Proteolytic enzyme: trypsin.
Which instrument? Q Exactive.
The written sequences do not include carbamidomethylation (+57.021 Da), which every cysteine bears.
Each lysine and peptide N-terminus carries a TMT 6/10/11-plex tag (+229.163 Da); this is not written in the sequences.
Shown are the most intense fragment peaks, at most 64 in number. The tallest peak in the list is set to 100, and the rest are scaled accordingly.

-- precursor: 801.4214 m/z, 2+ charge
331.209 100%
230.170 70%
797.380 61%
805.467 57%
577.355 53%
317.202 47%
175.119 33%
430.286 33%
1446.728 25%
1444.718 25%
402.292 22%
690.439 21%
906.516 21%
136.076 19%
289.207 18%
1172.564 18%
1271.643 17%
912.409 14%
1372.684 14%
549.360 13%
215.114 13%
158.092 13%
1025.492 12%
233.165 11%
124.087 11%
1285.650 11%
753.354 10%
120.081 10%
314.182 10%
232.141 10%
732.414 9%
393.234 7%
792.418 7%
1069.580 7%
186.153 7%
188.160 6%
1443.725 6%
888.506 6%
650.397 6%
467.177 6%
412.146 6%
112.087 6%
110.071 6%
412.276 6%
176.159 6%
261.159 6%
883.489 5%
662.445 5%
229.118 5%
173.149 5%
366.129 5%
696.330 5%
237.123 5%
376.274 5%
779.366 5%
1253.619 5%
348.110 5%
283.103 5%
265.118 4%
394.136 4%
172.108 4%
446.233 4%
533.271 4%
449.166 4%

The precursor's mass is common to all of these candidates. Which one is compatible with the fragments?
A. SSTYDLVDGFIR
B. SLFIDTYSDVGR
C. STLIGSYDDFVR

Which one? B, SLFIDTYSDVGR. Ion types: b and y; matched: 3 for A, 19 for B and 3 for C.

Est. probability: 99%
Peaks accounted for:
331.209 y3+
230.170 tag ion
797.380 y7+
805.467 b5+
577.355 b3+
317.202 b1+
175.119 y1+
430.286 b2+
402.292 a2+
690.439 b4+
906.516 b6+
136.076 immonium Y
289.207 a1+
1172.564 y10+
1271.643 b9+
912.409 y8+
549.360 a3+
215.114 y2-NH3+
158.092 y1-NH3+
1025.492 y9+
233.165 int(LF-CO)
1285.650 y11+
120.081 immonium F
314.182 y3-NH3+
232.141 y2+
792.418 parent-H2O++
1069.580 b7+
888.506 b6-H2O+
467.177 int(DTYS)
112.087 immonium R-NH3
412.276 b2-H2O+
261.159 int(LF)
662.445 a4+
229.118 int(ID)
366.129 int(YSD)
696.330 y6+
237.123 int(TY-CO)
779.366 y7-H2O+
1253.619 b9-H2O+
265.118 int(TY)
446.233 y4+
533.271 y5+